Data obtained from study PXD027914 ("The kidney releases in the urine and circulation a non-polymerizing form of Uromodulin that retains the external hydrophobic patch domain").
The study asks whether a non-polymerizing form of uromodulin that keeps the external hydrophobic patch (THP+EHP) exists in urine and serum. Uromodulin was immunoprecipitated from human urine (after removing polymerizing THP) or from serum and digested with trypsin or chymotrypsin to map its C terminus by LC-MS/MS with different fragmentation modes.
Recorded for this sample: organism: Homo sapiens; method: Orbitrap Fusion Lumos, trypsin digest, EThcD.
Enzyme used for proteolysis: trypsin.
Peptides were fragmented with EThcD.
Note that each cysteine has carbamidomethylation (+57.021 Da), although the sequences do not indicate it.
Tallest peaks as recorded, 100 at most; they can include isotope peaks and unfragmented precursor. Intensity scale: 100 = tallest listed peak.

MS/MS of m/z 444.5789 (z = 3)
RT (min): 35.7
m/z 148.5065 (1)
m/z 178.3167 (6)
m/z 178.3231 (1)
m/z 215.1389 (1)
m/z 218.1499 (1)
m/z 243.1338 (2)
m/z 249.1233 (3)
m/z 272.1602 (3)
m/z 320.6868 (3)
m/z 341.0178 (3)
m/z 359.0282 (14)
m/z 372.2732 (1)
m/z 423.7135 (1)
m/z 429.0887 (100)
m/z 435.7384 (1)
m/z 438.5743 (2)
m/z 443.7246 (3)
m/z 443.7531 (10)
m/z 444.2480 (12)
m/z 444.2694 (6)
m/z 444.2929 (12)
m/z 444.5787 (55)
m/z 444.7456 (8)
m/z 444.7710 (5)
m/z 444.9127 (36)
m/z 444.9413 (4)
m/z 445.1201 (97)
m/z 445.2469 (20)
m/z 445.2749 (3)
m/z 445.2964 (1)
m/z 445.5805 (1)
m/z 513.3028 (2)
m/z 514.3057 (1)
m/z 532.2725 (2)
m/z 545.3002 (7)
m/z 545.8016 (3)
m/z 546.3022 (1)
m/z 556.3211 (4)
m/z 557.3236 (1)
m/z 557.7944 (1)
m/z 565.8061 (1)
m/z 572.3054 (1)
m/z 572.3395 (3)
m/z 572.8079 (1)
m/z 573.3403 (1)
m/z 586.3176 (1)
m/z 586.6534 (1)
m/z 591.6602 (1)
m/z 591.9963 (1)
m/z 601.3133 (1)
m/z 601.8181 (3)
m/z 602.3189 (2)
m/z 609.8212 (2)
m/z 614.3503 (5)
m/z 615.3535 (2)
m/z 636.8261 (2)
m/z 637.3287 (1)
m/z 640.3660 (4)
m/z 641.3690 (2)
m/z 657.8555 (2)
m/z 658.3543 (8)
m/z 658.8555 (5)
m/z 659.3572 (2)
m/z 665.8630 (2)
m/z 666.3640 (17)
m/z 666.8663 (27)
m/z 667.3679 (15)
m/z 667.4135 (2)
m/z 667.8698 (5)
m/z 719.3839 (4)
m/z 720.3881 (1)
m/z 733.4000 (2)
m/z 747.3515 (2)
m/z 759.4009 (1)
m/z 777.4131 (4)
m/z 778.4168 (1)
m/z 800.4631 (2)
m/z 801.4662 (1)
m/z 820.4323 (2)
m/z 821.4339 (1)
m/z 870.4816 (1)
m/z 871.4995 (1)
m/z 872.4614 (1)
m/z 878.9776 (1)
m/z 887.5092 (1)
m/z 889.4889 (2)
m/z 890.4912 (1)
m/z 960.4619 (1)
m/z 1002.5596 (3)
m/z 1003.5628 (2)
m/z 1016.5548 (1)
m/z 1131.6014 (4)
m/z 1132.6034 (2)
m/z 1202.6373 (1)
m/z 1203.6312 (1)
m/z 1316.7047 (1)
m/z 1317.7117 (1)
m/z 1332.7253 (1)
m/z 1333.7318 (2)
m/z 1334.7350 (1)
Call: LEGVPTYKPEAK (high)
Modifications: none
Calculated mass: 1330.7133 Da
Error: +1.2 ppm
Matched intensity: 43%
Backbone bonds with an ion: 10 of 11
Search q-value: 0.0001
Measured neutral mass: 1330.715 Da
Ion assignments:
215.1389	a2
218.1499	y2
243.1338	b2
272.1602	a3
435.7384	b8-H2O(2+)
438.5743	precursor-H2O(3+)
444.2480	y4
444.5787	precursor(3+)
444.9127	precursor(3+) isotope
445.2469	precursor(3+) 2nd isotope
445.5805	precursor(3+) 3rd isotope
513.3028	c5
514.3057	c5 isotope
545.3002	y10(2+)
545.8016	y10(2+) isotope
546.3022	y10(2+) 2nd isotope
556.3211	z5
557.3236	z5 isotope
557.7944	b10(2+)
572.3395	y5
573.3403	y5 isotope
601.3133	y11-NH3(2+)
601.8181	c11(2+)
602.3189	c11(2+) isotope
609.8212	y11(2+)
614.3503	c6
615.3535	c6 isotope
666.3640	precursor(2+)
666.8663	precursor(2+) isotope
667.3679	precursor(2+) 2nd isotope
667.8698	precursor(2+) 3rd isotope
719.3839	z6
720.3881	z6+H
777.4131	c7
778.4168	c7 isotope
820.4323	z7
821.4339	z7+H
1002.5596	c9
1003.5628	c9 isotope
1016.5548	z9
1131.6014	c10
1132.6034	c10 isotope
1202.6373	c11
1203.6312	z11+H